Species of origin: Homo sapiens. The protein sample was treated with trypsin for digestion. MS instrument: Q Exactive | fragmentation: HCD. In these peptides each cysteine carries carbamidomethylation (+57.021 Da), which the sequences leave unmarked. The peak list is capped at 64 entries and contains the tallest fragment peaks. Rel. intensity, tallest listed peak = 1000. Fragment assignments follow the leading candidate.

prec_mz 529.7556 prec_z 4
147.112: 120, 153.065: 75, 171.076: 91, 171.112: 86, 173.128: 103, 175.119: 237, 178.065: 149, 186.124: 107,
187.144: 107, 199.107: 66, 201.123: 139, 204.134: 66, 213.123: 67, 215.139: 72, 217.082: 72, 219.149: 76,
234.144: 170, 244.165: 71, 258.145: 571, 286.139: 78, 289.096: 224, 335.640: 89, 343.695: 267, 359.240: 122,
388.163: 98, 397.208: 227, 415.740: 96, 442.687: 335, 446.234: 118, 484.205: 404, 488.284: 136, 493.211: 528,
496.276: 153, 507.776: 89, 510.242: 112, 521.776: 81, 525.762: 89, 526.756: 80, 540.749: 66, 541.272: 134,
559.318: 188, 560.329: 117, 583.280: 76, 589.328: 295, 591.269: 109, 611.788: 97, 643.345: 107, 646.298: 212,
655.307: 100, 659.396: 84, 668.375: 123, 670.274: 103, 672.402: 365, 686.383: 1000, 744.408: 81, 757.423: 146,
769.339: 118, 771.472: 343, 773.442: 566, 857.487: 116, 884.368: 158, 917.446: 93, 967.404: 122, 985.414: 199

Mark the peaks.
175.119 y1+ +R, 359.240 y3+ +AI, 488.284 y4+ +E, 589.328 y5+ +T, 686.383 y6+ +P, 343.695 y6++, 757.423 y7+ +A, 917.446 y8+ +C, 510.242 b4+, 670.274 b5+ +C, 335.640 b5++, 769.339 b6+ +V, 884.368 b7+ +D, 442.687 b7++, 985.414 b8+ +T, 493.211 b8++, 668.375 y6-H2O+, 967.404 b8-H2O+, 484.205 b8-H2O++, 540.749 b9-H2O++, 591.269 b10-H2O++, 171.112 internal PT-CO, 187.144 internal TI-CO, 199.107 internal PT, 215.139 internal TI, 217.082 internal TD

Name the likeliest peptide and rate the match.
RHTDCVDTITCAPTEAIR
ID confidence: 99%

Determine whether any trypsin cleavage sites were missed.
The sequence shows 1: after R1.